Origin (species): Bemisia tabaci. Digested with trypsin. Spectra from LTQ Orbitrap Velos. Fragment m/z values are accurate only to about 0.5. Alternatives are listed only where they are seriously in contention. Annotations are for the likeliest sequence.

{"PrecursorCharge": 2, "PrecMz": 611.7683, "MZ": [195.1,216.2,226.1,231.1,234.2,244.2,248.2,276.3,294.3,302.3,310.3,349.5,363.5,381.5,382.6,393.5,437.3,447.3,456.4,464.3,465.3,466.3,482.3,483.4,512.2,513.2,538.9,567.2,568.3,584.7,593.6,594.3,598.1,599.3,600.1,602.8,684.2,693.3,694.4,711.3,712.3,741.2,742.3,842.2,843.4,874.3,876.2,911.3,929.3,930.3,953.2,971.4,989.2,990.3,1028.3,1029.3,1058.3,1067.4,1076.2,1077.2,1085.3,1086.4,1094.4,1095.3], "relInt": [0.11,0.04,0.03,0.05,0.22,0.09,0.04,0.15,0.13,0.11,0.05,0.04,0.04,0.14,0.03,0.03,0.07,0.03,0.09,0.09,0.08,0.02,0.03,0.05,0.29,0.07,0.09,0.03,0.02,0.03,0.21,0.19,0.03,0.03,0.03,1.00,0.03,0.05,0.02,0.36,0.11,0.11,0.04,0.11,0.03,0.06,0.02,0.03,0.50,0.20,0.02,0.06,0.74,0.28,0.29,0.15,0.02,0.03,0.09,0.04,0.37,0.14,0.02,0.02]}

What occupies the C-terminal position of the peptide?
The residue is lysine (K).

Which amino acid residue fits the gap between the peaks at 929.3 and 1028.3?
Subtraction gives 99.0, which matches the residue mass of valine (V) (99.1).

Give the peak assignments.
mz,ion
234.2,y2 +SK
512.2,y4 +YD
684.2,y6 +GD
741.2,y7 +G
842.2,y8 +T
929.3,y9 +S
1028.3,y10 +V
1085.3,y11 +G
195.1,b2 +HG
482.3,b5 +VST
711.3,b8 +GGD
874.3,b9 +Y
989.2,b10 +D
1076.2,b11 +S
216.2,y2-H2O
911.3,y9-H2O
1067.4,y11-H2O
693.3,b8-H2O
971.4,b10-H2O
1058.3,b11-H2O
538.9,b11²⁺ or b6
602.8,precursor-H2O²⁺
513.2,y4 isotope
694.4,b8-H2O isotope
712.3,b8 isotope
742.3,y7 isotope
843.4,y8 isotope
930.3,y9 isotope
990.3,b10 isotope
1029.3,y10 isotope
1077.2,b11 isotope
1086.4,y11 isotope

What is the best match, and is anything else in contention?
{"HGVSTGGDYDSK": "99%"}

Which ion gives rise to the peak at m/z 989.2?
The m/z 989.2 peak is b10, meaning the first 10 residues (HGVSTGGDYD), charge 1+.

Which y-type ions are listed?
y2, y4, y6, y7, y8, y9, y10 and y11.

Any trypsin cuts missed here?
The peptide contains none.

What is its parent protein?
Cathepsin B (A0A1W5KJU0), residues 26 to 37.